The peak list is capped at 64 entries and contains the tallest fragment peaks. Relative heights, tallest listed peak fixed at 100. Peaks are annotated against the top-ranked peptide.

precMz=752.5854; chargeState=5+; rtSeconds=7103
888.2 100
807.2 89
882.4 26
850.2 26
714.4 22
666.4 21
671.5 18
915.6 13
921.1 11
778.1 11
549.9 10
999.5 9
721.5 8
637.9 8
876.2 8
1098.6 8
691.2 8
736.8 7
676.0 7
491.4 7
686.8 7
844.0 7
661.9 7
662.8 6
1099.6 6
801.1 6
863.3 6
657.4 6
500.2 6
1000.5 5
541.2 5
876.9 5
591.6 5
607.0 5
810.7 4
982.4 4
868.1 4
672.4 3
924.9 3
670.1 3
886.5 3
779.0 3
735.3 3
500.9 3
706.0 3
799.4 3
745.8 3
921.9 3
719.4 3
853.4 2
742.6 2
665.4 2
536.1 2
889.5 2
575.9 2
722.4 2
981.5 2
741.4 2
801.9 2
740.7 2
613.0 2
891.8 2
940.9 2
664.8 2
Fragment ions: 721.5 is y10^2, 778.1 is y11^2 +I, 637.9 is y15^3, 714.4 is y17^3 +DN, 807.2 is y19^3 +YD, 850.2 is y20^3 +E, 888.2 is y21^3 +N, 921.1 is y22^3 +V, 799.4 is b7, 886.5 is b8 +S, 999.5 is b9 +L, 1098.6 is b10 +V, 549.9 is b10^2, 671.5 is b12^2 +NE, 1000.5 is b9+i, 1099.6 is b10+i
Sequence: FAHTNVESLVNEYDDNGEGIILFRPSHLTNK[TMT6plex] (99%)
Monoisotopic mass: 3757.8903 Da
Error: +0.1 ppm
Intensity explained: 58%
Bonds covered: 10 of 30
Organism: Homo sapiens
Measured neutral mass: 3757.891 Da

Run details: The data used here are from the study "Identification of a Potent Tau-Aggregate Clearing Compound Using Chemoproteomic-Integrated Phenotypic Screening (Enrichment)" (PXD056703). The origin of the sample is Homo sapiens. Cleavage enzyme: trypsin. Recorded with CID fragmentation (instrument: Orbitrap Fusion Lumos). MS2 resolution: low (0.5 m/z tolerance).